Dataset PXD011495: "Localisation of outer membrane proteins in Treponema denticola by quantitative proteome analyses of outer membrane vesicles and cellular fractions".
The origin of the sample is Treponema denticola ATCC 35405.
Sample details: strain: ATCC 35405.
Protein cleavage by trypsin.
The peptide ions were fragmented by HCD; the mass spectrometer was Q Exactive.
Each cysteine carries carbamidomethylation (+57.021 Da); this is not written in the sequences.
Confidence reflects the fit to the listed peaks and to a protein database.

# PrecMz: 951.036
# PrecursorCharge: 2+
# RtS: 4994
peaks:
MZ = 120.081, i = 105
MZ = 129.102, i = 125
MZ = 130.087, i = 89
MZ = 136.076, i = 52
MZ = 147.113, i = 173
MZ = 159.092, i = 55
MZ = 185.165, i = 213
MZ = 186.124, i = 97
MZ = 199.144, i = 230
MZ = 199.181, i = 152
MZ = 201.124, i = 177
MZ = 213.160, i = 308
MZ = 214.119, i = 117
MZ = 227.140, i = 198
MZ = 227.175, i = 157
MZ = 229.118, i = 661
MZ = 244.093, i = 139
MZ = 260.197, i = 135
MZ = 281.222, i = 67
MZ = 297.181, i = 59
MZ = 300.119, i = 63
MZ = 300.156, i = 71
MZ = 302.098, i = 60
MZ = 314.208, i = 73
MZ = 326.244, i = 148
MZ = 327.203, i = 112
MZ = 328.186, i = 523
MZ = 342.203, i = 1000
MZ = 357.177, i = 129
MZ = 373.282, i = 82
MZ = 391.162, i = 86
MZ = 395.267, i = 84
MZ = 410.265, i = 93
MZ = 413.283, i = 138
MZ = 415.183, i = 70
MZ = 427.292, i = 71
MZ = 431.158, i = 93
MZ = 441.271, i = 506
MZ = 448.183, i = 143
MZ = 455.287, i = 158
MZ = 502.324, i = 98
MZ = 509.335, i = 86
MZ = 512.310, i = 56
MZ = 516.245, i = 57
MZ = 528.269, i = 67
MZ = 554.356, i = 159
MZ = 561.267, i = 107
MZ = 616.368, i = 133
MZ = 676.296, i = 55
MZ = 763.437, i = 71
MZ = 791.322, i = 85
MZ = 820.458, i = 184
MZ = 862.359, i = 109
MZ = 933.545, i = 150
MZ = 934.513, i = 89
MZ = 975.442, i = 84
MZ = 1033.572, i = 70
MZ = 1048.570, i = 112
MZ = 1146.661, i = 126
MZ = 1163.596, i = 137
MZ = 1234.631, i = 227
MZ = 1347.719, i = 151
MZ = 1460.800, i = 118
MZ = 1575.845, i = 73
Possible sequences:
1. IDLVLLADDLGFNEIIK | secure
Modified residues: none; Chemical formula: C88H145N19O27; Monoisotopic mass: 1900.0557 Da; Intensity explained: 71%; Bond coverage: 15 of 16; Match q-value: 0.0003; Source protein: Uncharacterized protein (TDE_1231, Q73NC4); Location: 311-327; Protein's organism: Treponema denticola; Residues whose order the peaks leave open: I1-D2
Fragment annotation: b3 = 342.203 | b2 = 229.118 | int(DLV) = 328.186 | b4 = 441.271 | int(LV) = 213.160 | y11 = 1234.631 | int(LV-CO) = 185.165 | y7 = 820.458 | a2 = 201.124 | y1 = 147.113 | b5 = 554.356 | int(LL) = 227.175 | int(LL-CO) = 199.181 | y12 = 1347.719 | y8 = 933.545 | int(LVL) = 326.244 | int(GFNE) = 448.183 | int(NE) = 244.093 | y10 = 1163.596 | y2 = 260.197 | y5 = 616.368 | int(NEI) = 357.177 | y1-H2O = 129.102 | y13 = 1460.800 | y9 = 1048.570 | imm. F = 120.081 | y4 = 502.324 | y1-NH3 = 130.087 | int(FNE) = 391.162 | y3 = 373.282 | a3 = 314.208 | y6 = 763.437 | int(LAD) = 300.156 | int(LADD) = 415.183 | int(ADD) = 302.098